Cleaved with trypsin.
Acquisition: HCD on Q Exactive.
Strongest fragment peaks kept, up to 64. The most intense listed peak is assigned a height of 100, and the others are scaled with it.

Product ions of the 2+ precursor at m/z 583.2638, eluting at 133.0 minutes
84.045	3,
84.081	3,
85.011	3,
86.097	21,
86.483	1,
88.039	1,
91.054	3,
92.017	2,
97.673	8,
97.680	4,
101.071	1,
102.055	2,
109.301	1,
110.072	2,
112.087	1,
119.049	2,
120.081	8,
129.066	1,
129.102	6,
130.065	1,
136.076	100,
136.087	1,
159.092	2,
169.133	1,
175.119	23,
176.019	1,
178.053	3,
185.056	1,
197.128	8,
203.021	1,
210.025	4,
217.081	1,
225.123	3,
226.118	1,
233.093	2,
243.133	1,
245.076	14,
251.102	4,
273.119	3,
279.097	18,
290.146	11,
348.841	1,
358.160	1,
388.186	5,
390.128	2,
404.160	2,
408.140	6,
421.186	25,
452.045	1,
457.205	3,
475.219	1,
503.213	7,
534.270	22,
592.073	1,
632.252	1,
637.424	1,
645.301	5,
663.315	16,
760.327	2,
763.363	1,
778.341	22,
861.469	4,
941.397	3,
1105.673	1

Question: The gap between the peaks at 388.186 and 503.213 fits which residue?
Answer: The match is aspartate (D): gap 115.027, residue mass 115.027.

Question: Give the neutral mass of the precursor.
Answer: First m/z − 1.00728, then × 2: 1164.513 Da.

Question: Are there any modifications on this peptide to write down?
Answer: Yes, list cyclisation to pyroglutamate on the N-terminus.

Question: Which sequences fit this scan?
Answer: [Gln->pyro-Glu]-QLYDELMDR
Reliability: 99%
Not ruled out: none

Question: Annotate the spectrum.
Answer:
- 84.045: a1
- 86.097: Imm-L/I
- 88.039: Imm-D
- 101.071: Imm-Q
- 102.055: Imm-E
- 112.087: Imm-R-NH3
- 136.076: Imm-Y
- 175.119: y1
- 197.128: a2
- 217.081: internal-DE-CO
- 225.123: b2
- 243.133: internal-EL
- 245.076: internal-DE
- 251.102: internal-YD-CO
- 273.119: y2-NH3
- 279.097: internal-YD
- 290.146: y2
- 358.160: internal-DEL
- 388.186: b3
- 390.128: internal-YDE-H2O
- 404.160: y3-NH3
- 408.140: internal-YDE
- 421.186: y3
- 475.219: a4
- 503.213: b4
- 534.270: y4
- 632.252: b5
- 645.301: y5-H2O
- 663.315: y5
- 760.327: y6-H2O
- 778.341: y6
- 941.397: y7

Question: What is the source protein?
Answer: Uncharacterized protein (LtaPh_3028900, A0A640KMF6, Leishmania tarentolae), residues 81 to 89.

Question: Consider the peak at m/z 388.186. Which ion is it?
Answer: At m/z 388.186: b3, corresponding to the first 3 residues (QLY), charge 1+.